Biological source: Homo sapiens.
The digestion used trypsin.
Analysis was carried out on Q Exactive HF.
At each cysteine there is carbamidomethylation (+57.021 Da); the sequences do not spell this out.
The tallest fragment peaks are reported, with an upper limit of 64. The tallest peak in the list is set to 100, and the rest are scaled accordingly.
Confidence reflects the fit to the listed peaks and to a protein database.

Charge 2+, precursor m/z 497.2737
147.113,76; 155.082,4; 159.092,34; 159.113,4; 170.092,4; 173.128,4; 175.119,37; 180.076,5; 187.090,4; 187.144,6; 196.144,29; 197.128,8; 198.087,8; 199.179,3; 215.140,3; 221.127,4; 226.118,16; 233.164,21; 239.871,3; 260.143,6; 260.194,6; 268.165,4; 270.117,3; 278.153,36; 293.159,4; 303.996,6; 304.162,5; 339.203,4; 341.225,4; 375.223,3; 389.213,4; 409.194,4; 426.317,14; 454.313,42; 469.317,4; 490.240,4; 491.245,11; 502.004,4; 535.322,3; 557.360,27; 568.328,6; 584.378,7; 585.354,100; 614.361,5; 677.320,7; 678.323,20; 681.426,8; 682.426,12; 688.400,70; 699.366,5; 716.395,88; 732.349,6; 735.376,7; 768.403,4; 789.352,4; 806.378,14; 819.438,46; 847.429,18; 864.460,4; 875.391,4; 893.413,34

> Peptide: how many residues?
Its length is 8 residues.

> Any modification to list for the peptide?
No reportable modification.

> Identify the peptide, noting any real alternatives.
RLAIMMMK
Match confidence: very strong, 99%
Close rivals: none

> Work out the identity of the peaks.
y1 +K 147.113, y2 +M 278.153, y3 +M 409.194, b3 +RLA 341.225, b4 +I 454.313, b5 +M 585.354, b6 +M 716.395, b7 +M 847.429, y2-H2O 260.143, b5-NH3 568.328, b6-NH3 699.366, a4 426.317, a5 557.360, a6 688.400, a7 819.438